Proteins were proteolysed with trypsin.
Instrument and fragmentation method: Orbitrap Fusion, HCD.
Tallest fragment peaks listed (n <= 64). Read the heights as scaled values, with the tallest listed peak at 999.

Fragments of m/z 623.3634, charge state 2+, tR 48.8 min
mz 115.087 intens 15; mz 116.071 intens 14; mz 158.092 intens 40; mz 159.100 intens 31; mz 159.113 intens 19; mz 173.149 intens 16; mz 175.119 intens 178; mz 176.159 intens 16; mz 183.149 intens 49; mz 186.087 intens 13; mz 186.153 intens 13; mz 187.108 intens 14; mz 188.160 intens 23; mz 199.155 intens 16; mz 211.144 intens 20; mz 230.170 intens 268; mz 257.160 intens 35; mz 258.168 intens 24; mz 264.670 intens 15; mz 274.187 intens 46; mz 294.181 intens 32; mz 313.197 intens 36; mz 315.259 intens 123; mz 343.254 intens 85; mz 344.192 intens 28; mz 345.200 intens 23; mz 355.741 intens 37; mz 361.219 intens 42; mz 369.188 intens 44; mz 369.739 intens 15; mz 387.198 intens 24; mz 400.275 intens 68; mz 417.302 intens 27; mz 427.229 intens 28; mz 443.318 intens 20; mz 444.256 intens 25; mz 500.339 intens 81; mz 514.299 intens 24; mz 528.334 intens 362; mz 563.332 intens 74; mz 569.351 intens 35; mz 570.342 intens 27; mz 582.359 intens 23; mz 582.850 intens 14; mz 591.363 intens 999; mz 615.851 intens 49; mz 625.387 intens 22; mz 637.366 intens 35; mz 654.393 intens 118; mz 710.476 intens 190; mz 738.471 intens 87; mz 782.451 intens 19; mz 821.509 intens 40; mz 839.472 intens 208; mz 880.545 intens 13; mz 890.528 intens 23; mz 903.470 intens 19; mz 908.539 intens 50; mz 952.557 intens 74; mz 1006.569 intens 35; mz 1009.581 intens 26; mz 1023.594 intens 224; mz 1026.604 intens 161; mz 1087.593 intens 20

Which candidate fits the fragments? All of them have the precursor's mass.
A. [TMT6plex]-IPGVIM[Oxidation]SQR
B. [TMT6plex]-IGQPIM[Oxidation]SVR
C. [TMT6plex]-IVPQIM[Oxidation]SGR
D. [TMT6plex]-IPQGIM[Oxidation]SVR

Answer: B
For the b and y ions, the match counts are 3 for A, 9 for B, 3 for C and 7 for D.

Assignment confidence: 0.99
Fragment assignments: [(591.363, "precursor-CH4SO++"), (528.334, "b3"), (230.170, "intact tag"), (839.472, "y8-CH4SO"), (710.476, "a5"), (175.119, "y1"), (315.259, "a1"), (654.393, "y6-CH4SO"), (738.471, "b5"), (343.254, "b1"), (500.339, "a3"), (400.275, "b2"), (908.539, "b7-CH4SO"), (274.187, "y2"), (361.219, "y3"), (158.092, "y1-NH3"), (821.509, "b6-CH4SO"), (257.160, "y2-NH3"), (344.192, "y3-NH3"), (444.256, "y4-CH4SO"), (625.387, "b4"), (782.451, "y7-CH4SO"), (903.470, "y8")]